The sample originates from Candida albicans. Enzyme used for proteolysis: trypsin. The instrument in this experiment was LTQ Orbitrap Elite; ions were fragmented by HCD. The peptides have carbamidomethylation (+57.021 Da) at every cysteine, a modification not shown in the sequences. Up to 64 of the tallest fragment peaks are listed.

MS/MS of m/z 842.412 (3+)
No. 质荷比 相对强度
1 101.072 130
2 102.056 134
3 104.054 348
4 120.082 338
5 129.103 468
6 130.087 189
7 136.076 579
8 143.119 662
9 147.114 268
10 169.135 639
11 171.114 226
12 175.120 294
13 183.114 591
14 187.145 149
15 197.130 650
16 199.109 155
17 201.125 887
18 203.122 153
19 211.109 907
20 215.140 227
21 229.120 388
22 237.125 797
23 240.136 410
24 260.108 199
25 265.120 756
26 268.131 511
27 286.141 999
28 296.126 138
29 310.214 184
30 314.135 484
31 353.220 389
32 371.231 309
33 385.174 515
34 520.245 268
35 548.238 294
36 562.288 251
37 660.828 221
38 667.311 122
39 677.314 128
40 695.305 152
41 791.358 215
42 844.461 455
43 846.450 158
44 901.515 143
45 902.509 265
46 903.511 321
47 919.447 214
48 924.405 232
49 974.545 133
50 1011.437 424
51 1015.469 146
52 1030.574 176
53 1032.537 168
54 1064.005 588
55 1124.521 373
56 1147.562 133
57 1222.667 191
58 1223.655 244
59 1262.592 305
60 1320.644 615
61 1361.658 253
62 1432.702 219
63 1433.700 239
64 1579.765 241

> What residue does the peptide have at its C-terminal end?
Lysine (K)

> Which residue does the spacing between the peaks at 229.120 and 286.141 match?
Gap of 57.021 observed, consistent with residue mass 57.021 for glycine (G).

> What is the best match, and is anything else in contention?
- EVGIPTDAYFAVDDIKNDGSAAEK (prob. 99%)

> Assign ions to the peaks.
102.056 (a1), 120.082 (Imm-F), 129.103 (y1-H2O), 130.087 (y1-NH3), 136.076 (Imm-Y), 147.114 (y1), 201.125 (a2), 211.109 (b2-H2O), 229.120 (b2), 268.131 (b3-H2O), 286.141 (b3), 296.126 (int PTD-H2O), 314.135 (int PTD), 385.174 (int PTDA), 548.238 (int PTDAY), 562.288 (y6), 677.314 (y7), 695.305 (int PTDAYF), 791.358 (y8), 919.447 (y9), 1015.469 (y19^2), 1032.537 (y10), 1064.005 (y20^2), 1147.562 (y11), 1262.592 (y12), 1361.658 (y13), 1432.702 (y14), 1433.700 (y14 iso1), 1579.765 (y15)

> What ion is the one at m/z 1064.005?
At m/z 1064.005 the ion is y20^2, which denotes the last 20 residues (PTDAYFAVDDIKNDGSAAEK), charge 2+.

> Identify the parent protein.
26S proteasome regulatory subunit RPN8 (RPN8, A0A1D8PNA8), residues 138 to 161.